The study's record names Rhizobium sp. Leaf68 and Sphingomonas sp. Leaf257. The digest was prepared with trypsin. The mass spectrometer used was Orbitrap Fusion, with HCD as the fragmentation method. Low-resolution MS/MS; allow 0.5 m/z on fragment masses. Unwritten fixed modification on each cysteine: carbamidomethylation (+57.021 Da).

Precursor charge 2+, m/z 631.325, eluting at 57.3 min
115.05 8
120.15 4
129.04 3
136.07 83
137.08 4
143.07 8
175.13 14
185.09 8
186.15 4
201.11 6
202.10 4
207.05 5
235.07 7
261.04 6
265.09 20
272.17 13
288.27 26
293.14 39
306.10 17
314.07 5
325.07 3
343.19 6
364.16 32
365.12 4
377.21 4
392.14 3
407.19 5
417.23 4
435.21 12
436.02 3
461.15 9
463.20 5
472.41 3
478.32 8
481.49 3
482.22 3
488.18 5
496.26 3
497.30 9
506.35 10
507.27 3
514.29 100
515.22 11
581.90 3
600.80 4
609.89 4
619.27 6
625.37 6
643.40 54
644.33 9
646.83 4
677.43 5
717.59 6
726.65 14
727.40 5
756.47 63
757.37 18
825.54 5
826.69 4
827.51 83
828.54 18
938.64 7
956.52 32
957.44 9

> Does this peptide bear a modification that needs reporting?
No, nothing to report.

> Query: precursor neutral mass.
1260.635 Da, found by subtracting 1.00728 from the m/z and multiplying the difference by 2.

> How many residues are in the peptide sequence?
Residue count: 11.

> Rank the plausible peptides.
AAYEALEPELR
Posterior probability: 99%
Not ruled out: -

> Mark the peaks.
| m/z | ion |
|---|---|
| 175.13 | y1 |
| 288.27 | y2 |
| 514.29 | y4 |
| 643.40 | y5 |
| 756.47 | y6 |
| 827.51 | y7 |
| 956.52 | y8 |
| 143.07 | b2 |
| 306.10 | b3 |
| 435.21 | b4 |
| 506.35 | b5 |
| 619.27 | b6 |
| 496.26 | y4-H2O |
| 497.30 | y4-NH3 |
| 625.37 | y5-H2O |
| 488.18 | b5-H2O |
| 115.05 | a2 |
| 407.19 | a4 |
| 136.07 | Imm-Y |
| 436.02 | b4 isotope |
| 507.27 | b5 isotope |
| 515.22 | y4 isotope |
| 644.33 | y5 isotope |
| 757.37 | y6 isotope |
| 828.54 | y7 isotope |
| 957.44 | y8 isotope |

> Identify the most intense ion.
Identity of m/z 514.29: y4 - the last 4 residues (PELR), charge 1+.

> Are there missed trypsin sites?
None.

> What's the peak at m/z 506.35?
Peak m/z 506.35 -> b5: the first 5 residues (AAYEA), charge 1+.